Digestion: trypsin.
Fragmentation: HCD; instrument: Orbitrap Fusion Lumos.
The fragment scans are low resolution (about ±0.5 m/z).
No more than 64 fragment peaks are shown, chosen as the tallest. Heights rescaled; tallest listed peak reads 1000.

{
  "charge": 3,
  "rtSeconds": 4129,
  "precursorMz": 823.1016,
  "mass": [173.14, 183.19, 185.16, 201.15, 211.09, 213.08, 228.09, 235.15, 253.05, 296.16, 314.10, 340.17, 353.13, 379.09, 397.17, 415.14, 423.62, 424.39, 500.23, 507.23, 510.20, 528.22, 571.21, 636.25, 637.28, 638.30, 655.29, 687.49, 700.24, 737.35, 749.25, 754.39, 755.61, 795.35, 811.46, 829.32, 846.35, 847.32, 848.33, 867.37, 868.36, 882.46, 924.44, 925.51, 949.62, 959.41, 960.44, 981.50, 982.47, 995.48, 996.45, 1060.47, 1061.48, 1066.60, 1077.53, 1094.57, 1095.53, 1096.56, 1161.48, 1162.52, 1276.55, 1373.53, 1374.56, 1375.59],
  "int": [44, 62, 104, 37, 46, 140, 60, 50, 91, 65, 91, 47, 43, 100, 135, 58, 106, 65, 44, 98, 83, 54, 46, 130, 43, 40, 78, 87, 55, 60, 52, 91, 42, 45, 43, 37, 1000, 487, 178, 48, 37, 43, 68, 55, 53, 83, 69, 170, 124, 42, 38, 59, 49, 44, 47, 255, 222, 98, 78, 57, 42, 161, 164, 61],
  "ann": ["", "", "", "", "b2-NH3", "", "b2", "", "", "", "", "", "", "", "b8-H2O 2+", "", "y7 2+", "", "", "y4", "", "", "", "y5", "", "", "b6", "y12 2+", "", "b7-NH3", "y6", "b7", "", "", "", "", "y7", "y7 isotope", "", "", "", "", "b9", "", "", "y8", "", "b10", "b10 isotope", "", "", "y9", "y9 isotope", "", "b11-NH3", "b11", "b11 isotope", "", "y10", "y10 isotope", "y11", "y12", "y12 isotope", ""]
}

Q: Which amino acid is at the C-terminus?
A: Lysine (K).

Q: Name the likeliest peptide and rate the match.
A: VKAENIVGLGLPDTTIPIECQEK [90%]

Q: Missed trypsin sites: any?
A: Number missed: 1, directly after K2.

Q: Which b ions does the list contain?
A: b2, b6, b7, b9, b10 and b11.

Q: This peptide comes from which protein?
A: Titin (TTN, Q8WZ42), residues 18409 to 18431.